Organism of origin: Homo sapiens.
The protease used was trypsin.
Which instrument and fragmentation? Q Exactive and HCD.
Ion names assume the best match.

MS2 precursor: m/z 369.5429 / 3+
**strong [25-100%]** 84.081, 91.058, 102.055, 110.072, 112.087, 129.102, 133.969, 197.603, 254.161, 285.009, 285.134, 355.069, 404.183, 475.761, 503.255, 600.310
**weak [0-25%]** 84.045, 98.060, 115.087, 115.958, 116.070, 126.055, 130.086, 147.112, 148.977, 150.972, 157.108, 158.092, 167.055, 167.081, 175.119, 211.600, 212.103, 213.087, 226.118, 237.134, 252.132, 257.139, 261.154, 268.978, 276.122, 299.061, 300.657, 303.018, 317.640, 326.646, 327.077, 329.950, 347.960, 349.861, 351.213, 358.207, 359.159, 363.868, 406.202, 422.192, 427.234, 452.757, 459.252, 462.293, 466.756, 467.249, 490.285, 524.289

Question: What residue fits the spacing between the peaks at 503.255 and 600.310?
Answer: Taking the difference yields 97.055, in agreement with proline (P), residue mass 97.053.

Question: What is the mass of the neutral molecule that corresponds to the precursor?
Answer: Using (m/z − 1.00728) × 3, the mass is 1105.607 Da.

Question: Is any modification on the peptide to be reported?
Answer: No, none to report.

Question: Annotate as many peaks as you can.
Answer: 475.761 y9^2, 503.255 y5, 254.161 b2, 600.310 y6, 112.087 immonium R-NH3, 427.234 y8^2, 175.119 y1, 490.285 b4-NH3, 157.108 y1-H2O, 237.134 b2-NH3, 300.657 y6^2, 363.868 parent-NH3^3, 406.202 y4, 467.249 y9-NH3^2, 466.756 b9^2, 158.092 y1-NH3, 351.213 b3, 252.132 y5^2

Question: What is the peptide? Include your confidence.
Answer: RPPRPPGSSR
Probability correct: 0.99

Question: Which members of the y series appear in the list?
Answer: y1, y4, y5, y6, y8 and y9.